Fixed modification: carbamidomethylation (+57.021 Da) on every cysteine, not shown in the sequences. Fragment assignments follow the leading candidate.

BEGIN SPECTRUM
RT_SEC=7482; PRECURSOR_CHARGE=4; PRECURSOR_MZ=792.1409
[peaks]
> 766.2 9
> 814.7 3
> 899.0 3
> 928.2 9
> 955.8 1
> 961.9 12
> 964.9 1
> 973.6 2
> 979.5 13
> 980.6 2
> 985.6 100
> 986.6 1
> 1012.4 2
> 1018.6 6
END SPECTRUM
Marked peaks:
814.7,y13 2+
899.0,y22 3+
928.2,y23 3+ +S
961.9,y24 3+ +T
985.6,y25 3+ +A
Sequence: IVATSFDEIFDGKDHKFDYSLYELANK
How sure: 90%
Competing matches: none found
Mods: none
Molecular formula: C146H213N33O46
Monoisotopic mass: 3164.5342 Da
Precursor error: +0.1 ppm
Explained intensity: 77%
Bonds covered: 5 of 26
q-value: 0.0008
Protein match: ATP-dependent 6-phosphofructokinase (pfkA, A6QHN3)
Location: 293-319

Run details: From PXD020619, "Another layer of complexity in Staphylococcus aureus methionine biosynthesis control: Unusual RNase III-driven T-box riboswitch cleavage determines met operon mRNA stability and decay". The sample was sourced from Staphylococcus aureus subsp. aureus str. Newman. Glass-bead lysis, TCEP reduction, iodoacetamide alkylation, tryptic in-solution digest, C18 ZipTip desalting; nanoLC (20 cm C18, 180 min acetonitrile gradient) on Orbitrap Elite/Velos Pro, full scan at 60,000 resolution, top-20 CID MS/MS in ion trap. The digesting enzyme was trypsin. Peptides were fragmented with CID. Fragment masses are of low resolution, good to about 0.5 m/z.